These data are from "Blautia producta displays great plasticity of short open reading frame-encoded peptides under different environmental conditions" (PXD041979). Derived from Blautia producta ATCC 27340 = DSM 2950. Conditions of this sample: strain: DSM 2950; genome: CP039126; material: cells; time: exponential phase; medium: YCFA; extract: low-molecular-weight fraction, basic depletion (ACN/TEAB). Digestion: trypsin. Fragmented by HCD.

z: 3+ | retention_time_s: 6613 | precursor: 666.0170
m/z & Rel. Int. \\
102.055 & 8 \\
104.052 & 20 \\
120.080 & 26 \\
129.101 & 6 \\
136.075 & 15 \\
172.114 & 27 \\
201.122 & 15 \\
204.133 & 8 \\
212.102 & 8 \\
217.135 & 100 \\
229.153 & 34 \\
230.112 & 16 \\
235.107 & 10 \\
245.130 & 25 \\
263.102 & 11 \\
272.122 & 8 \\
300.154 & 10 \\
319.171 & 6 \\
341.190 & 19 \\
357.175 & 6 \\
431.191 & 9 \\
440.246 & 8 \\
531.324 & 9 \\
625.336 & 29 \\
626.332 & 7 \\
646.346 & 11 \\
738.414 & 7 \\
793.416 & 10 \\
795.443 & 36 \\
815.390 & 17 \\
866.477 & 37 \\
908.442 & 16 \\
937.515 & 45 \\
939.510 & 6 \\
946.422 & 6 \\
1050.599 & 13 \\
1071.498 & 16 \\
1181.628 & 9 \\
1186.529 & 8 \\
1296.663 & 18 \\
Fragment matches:
* 204.133 = y2
* 341.190 = y3
* 625.336 = y6
* 738.414 = y7
* 795.443 = y8
* 866.477 = y9
* 937.515 = y10
* 1050.599 = y11
* 1181.628 = y12
* 1296.663 = y13
* 245.130 = b2
* 431.191 = b4
* 815.390 = b8
* 946.422 = b9
* 129.101 = y1-H2O
* 217.135 = a2
* 272.122 = int(GVD)
* 300.154 = int(IAD)
* 357.175 = int(ADLG)
* 104.052 = imm(M)
Possible identities:
- MIADLGVDMLAAGIGNIHGK, almost certain, 99%
Formula: C86H146N24O26S2 | Calculated monoisotopic mass: 1995.0282 Da | Precursor mass error: +0.5 ppm | Intensity explained: 61% | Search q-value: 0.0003 | Protein match: Fructose-bisphosphate aldolase (fba_4, A0ABZ0U9V9) | Neutral mass: 1995.029 Da